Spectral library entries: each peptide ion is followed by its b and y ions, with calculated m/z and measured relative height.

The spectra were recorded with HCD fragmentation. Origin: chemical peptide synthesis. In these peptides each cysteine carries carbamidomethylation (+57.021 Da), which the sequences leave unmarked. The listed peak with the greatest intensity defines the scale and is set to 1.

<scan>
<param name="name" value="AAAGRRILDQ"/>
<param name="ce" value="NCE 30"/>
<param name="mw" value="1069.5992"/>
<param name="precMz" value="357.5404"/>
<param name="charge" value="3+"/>
<m_z>143.081 147.076 262.103 292.175 348.717 400.741 405.259 462.772 464.770 500.288</m_z>
<abundance>0.25 0.19 0.09 0.09 0.02 0.42 0.04 0.60 0.92 1.00</abundance>
<ion>"b2" "y1" "y2" "b6²⁺" "b7²⁺" "y6²⁺" "b8²⁺" "b9²⁺" "y8²⁺" "y9²⁺"</ion>
</scan>

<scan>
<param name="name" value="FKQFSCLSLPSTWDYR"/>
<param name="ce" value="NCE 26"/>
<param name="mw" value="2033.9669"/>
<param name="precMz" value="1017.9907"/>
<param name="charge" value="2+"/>
<m_z>175.119 276.171 338.182 404.229 453.209 551.298 638.330 639.289 740.336 798.360 827.368 880.409 911.444 924.421 944.457 998.476 1037.505 1111.560 1124.537 1237.621 1397.652 1484.684 1631.752 1697.799</m_z>
<abundance>0.02 0.15 0.38 0.15 0.04 0.07 0.05 0.02 0.02 0.02 0.05 0.07 0.15 1.00 0.06 0.11 0.16 0.38 0.31 0.09 0.08 0.13 0.10 0.06</abundance>
<ion>"y1" "b2" "y2" "b3" "y3" "b4" "b5" "y4" "y5" "b6" "y6" "y14²⁺" "b7" "y7" "y15²⁺" "b8" "y8" "b9" "y9" "y10" "y11" "y12" "y13" "b14"</ion>
</scan>

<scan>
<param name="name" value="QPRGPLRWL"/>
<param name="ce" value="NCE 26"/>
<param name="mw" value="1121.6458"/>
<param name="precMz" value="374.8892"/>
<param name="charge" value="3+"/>
<m_z>132.102 318.181 342.713 403.243 474.282 496.283 497.801 587.366 684.419 741.441</m_z>
<abundance>0.23 0.08 0.12 0.12 1.00 0.08 0.62 0.73 0.08 0.08</abundance>
<ion>"y1" "y2" "y5²⁺" "b7²⁺" "y3" "b8²⁺" "y8²⁺" "y4" "y5" "y6"</ion>
</scan>

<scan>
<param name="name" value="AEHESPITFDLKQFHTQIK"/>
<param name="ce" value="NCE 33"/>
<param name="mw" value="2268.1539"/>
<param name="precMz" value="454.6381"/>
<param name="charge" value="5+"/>
<m_z>147.113 201.087 260.197 277.614 326.140 338.146 381.561 388.255 467.188 468.926 489.303 502.609 515.296 554.221 571.838 626.362 629.351 651.273 702.885 733.380 753.409 764.357 773.430 901.489 1029.584</m_z>
<abundance>0.55 0.04 0.21 0.05 0.39 0.34 0.11 0.05 0.26 0.11 0.40 0.05 0.47 1.00 0.37 0.29 0.48 0.14 0.20 0.04 0.15 0.03 0.31 0.30 0.06</abundance>
<ion>"y1" "b2" "y2" "b5²⁺" "b6²⁺" "b3" "y9³⁺" "y3" "b4" "y11³⁺" "y4" "y12³⁺" "y8²⁺" "b5" "y9²⁺" "y5" "y10²⁺" "b6" "y11²⁺" "y18³⁺" "y12²⁺" "b7" "y6" "y7" "y8"</ion>
</scan>

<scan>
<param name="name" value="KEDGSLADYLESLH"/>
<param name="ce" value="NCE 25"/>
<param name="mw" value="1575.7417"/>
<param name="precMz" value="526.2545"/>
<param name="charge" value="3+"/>
<m_z>156.077 258.145 269.161 299.663 315.658 351.177 356.193 373.172 381.195 408.690 430.193 438.709 474.227 485.235 490.222 517.225 546.764 598.320 630.309 701.346 761.383 816.373 876.410 947.447 979.437 1092.521</m_z>
<abundance>0.40 0.01 0.08 0.17 0.04 0.10 0.24 0.03 0.19 0.12 0.01 0.05 0.02 1.00 0.11 0.18 0.04 0.66 0.46 0.19 0.19 0.68 0.23 0.04 0.39 0.03</abundance>
<ion>"y1" "b2" "y2" "y5²⁺" "b6²⁺" "b7²⁺" "y3" "b3" "y6²⁺" "b8²⁺" "b4" "y7²⁺" "y8²⁺" "y4" "b9²⁺" "b5" "b10²⁺" "y5" "b6" "b7" "y6" "b8" "y7" "y8" "b9" "b10"</ion>
</scan>

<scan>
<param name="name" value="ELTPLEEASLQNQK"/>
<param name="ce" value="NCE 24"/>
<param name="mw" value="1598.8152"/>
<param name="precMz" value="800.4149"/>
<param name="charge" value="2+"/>
<m_z>147.113 243.134 344.182 389.214 517.273 628.828 630.357 679.352 683.361 717.389 788.426 883.441 917.469 1046.511 1256.648 1357.696</m_z>
<abundance>0.05 0.15 0.09 0.05 0.08 1.00 0.07 0.33 0.04 0.10 0.09 0.03 0.12 0.15 0.47 0.06</abundance>
<ion>"y1" "b2" "b3" "y3" "y4" "y11²⁺" "y5" "y12²⁺" "b6" "y6" "y7" "b8" "y8" "y9" "y11" "y12"</ion>
</scan>

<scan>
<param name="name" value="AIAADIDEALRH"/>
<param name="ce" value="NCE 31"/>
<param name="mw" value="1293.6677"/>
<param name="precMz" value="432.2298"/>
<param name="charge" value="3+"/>
<m_z>156.077 185.128 256.166 312.178 327.203 370.688 425.262 427.230 484.743 496.299 520.262 555.781 625.342 740.369 853.453 968.480 1039.517</m_z>
<abundance>0.30 0.46 0.05 0.16 0.02 0.07 0.17 0.19 0.24 0.28 0.25 0.39 0.37 1.00 0.20 0.24 0.04</abundance>
<ion>"y1" "b2" "b3" "y2" "b4" "y6²⁺" "y3" "y7²⁺" "y8²⁺" "y4" "y9²⁺" "y10²⁺" "y5" "y6" "y7" "y8" "y9"</ion>
</scan>

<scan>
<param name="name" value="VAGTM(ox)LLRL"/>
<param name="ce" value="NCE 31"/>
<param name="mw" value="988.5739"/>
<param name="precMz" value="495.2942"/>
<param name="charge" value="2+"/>
<m_z>132.102 171.113 228.134 288.203 329.182 331.207 381.731 401.287 410.241 429.747 445.760 514.371 661.407 762.454 819.476 890.513</m_z>
<abundance>0.15 0.52 0.08 0.22 0.03 0.11 0.12 0.18 0.07 0.03 0.15 0.28 0.26 0.10 1.00 0.48</abundance>
<ion>"y1" "b2" "b3" "y2" "b4" "y5²⁺" "y6²⁺" "y3" "y7²⁺" "b8²⁺" "y8²⁺" "y4" "y5" "y6" "y7" "y8"</ion>
</scan>